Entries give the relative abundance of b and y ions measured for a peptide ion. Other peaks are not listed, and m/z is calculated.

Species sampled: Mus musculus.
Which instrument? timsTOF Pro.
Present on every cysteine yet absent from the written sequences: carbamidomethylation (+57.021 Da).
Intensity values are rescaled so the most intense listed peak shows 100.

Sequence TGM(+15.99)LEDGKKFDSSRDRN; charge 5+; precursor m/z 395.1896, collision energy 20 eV
- 306.11 : 29 = b3+
- 324.16 : 100 = y5++
- 367.68 : 48 = y6++
- 404.19 : 41 = y3+
- 419.20 : 39 = b4+
- 425.19 : 44 = y7++
- 498.73 : 59 = y8++
- 548.24 : 8 = b5+
- 562.78 : 49 = y9++
- 626.82 : 78 = y10++
- 655.33 : 24 = y11++
- 663.27 : 38 = b6+
- 712.85 : 48 = y12++
- 734.35 : 26 = y6+
- 777.37 : 34 = y13++
- 849.38 : 32 = y7+

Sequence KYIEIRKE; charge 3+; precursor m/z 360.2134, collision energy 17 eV
- 394.24 : 63 = y6++
- 402.24 : 51 = b6++
- 405.25 : 14 = b3+
- 432.26 : 18 = y3+
- 466.29 : 61 = b7++
- 475.77 : 97 = y7++
- 534.29 : 44 = b4+
- 545.34 : 40 = y4+
- 674.38 : 100 = y5+
- 787.47 : 39 = y6+
- 803.48 : 29 = b6+

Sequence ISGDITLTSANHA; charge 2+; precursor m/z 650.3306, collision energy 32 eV
- 373.17 : 60 = b4+
- 486.26 : 54 = b5+
- 499.23 : 67 = y5+
- 587.30 : 43 = b6+
- 600.27 : 82 = y6+
- 713.36 : 30 = y7+
- 814.41 : 100 = y8+
- 927.49 : 10 = y9+
- 959.50 : 63 = b10+
- 1042.52 : 70 = y10+
- 1099.54 : 44 = y11+

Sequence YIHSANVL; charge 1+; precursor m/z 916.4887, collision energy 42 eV
- 414.21 : 41 = b3+
- 501.25 : 39 = b4+
- 572.28 : 27 = b5+
- 640.34 : 31 = y6+
- 686.33 : 51 = b6+
- 753.43 : 46 = y7+
- 785.39 : 100 = b7+

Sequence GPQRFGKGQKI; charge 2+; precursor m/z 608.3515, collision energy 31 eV
- 439.24 : 100 = b4+
- 445.28 : 42 = y4+
- 573.37 : 91 = y5+
- 630.39 : 90 = y6+
- 643.33 : 58 = b6+
- 771.43 : 55 = b7+
- 956.51 : 10 = b9+

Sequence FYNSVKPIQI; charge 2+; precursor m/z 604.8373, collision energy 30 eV
- 311.14 : 86 = b2+
- 373.24 : 93 = y3+
- 425.18 : 45 = b3+
- 470.30 : 92 = y4+
- 512.21 : 57 = b4+
- 598.39 : 74 = y5+
- 611.28 : 48 = b5+
- 697.46 : 60 = y6+
- 739.38 : 51 = b6+
- 784.49 : 96 = y7+
- 836.43 : 52 = b7+
- 898.54 : 63 = y8+
- 949.51 : 100 = b8+
- 1061.60 : 49 = y9+
- 1077.57 : 46 = b9+

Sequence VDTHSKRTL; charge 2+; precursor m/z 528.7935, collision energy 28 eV
- 316.15 : 27 = b3+
- 389.25 : 34 = y3+
- 453.21 : 54 = b4+
- 517.35 : 66 = y4+
- 540.24 : 62 = b5+
- 604.38 : 100 = y5+
- 668.34 : 40 = b6+
- 741.44 : 43 = y6+
- 824.44 : 53 = b7+
- 842.48 : 40 = y7+
- 957.51 : 35 = y8+

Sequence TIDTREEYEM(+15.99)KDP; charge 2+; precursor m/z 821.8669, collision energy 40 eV
- 359.19 : 100 = y3+
- 506.23 : 11 = y4+
- 587.31 : 70 = b5+
- 635.27 : 55 = y5+
- 716.36 : 67 = b6+
- 845.40 : 36 = b7+
- 927.38 : 83 = y7+
- 1008.46 : 60 = b8+

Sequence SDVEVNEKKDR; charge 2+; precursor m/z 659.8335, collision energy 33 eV
- 418.24 : 35 = y3+
- 530.25 : 41 = b5+
- 546.34 : 43 = y4+
- 675.38 : 40 = y5+
- 773.33 : 39 = b7+
- 789.42 : 94 = y6+
- 888.49 : 100 = y7+
- 1017.53 : 68 = y8+

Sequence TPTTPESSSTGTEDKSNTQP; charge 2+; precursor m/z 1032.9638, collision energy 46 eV
- 401.20 : 55 = b4+
- 627.30 : 100 = b6+
- 674.35 : 50 = y6+
- 714.33 : 50 = b7+
- 789.37 : 32 = y7+
- 801.36 : 47 = b8+
- 888.39 : 31 = b9+
- 989.44 : 37 = b10+
- 1046.46 : 56 = b11+
- 1076.49 : 22 = y10+

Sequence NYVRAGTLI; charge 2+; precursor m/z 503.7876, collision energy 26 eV
- 377.18 : 24 = b3+
- 533.28 : 27 = b4+
- 604.32 : 41 = b5+
- 630.39 : 56 = y6+
- 661.34 : 70 = b6+
- 729.46 : 78 = y7+
- 762.39 : 32 = b7+
- 875.47 : 100 = b8+
- 892.53 : 17 = y8+

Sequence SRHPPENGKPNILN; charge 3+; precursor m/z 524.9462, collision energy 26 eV
- 352.68 : 65 = b6++
- 359.23 : 28 = y3+
- 381.20 : 100 = b3+
- 409.70 : 35 = b7++
- 438.21 : 46 = b8++
- 473.27 : 46 = y4+
- 478.25 : 23 = b4+
- 502.26 : 76 = b9++
- 548.29 : 16 = y10++
- 570.32 : 30 = y5+
- 596.82 : 93 = y11++
- 607.80 : 59 = b11++
- 664.35 : 77 = b12++
- 665.35 : 30 = y12++
- 698.42 : 20 = y6+
- 704.35 : 41 = b6+
- 720.89 : 86 = b13++
- 755.44 : 35 = y7+
- 818.39 : 51 = b7+
- 869.48 : 39 = y8+
- 875.41 : 25 = b8+
- 998.53 : 25 = y9+
- 1003.51 : 25 = b9+
- 1095.58 : 28 = y10+

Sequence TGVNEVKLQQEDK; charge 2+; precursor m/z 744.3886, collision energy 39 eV
- 372.19 : 19 = b4+
- 391.18 : 52 = y3+
- 501.23 : 31 = b5+
- 519.24 : 30 = y4+
- 600.30 : 27 = b6+
- 647.30 : 21 = y5+
- 728.39 : 22 = b7+
- 760.38 : 30 = y6+
- 841.48 : 47 = b8+
- 888.48 : 100 = y7+
- 969.54 : 22 = b9+
- 987.55 : 35 = y8+
- 1097.59 : 16 = b10+

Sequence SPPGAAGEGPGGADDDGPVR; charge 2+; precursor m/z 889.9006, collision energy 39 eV
- 410.20 : 77 = b5+
- 428.26 : 90 = y4+
- 481.24 : 100 = b6+
- 543.29 : 71 = y5+
- 658.32 : 65 = y6+
- 667.30 : 19 = b8+
- 724.33 : 57 = b9+
- 773.34 : 78 = y7+
- 821.38 : 43 = b10+
- 878.40 : 60 = b11+
- 901.40 : 26 = y9+
- 958.42 : 71 = y10+
- 1006.46 : 29 = b13+
- 1055.48 : 48 = y11+